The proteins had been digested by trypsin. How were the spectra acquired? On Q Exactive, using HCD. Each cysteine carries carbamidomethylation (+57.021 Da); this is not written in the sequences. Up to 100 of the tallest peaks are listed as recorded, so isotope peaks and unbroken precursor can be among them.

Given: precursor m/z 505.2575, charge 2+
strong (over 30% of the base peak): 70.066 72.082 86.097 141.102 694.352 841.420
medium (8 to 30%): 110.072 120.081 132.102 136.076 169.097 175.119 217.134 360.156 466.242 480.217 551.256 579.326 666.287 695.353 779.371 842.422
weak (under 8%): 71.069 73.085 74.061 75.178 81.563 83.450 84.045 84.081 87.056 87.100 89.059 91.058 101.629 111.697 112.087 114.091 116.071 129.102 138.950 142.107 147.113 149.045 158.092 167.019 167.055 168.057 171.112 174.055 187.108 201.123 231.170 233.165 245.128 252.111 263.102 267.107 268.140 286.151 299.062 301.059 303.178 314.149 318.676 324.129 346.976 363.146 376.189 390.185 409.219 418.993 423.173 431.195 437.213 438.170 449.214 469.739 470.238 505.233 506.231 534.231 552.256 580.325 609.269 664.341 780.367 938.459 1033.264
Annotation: 70.066 = Imm-P; 71.069 = Imm-P isotope; 84.045 = Imm-Q-NH3; 86.097 = Imm-L/I; 87.100 = Imm-L/I isotope; 112.087 = Imm-R-NH3; 120.081 = Imm-F; 136.076 = Imm-Y; 141.102 = a2; 142.107 = a2 isotope; 158.092 = y1-NH3; 169.097 = b2; 175.119 = y1; 217.134 = int(PF-CO); 245.128 = int(PF); 263.102 = int(FD); 286.151 = y2-NH3; 303.178 = y2; 360.156 = int(PFD); 376.189 = int(FDL); 431.195 = b4; 449.214 = y3-NH3; 466.242 = y3; 469.739 = y7(2+); 470.238 = y7(2+) isotope; 579.326 = y4; 580.325 = y4 isotope; 694.352 = y5; 695.353 = y5 isotope; 841.420 = y6; 842.422 = y6 isotope
Best candidate: APFDLYQR
How sure: confident
Modified residues: none
Formula: C47H68N12O13
Theoretical neutral mass: 1008.5029 Da
Precursor error: -2.4 ppm
Bonds covered: 7 of 7
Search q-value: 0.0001
Precursor neutral mass: 1008.500 Da
Residues the ladder does not order: none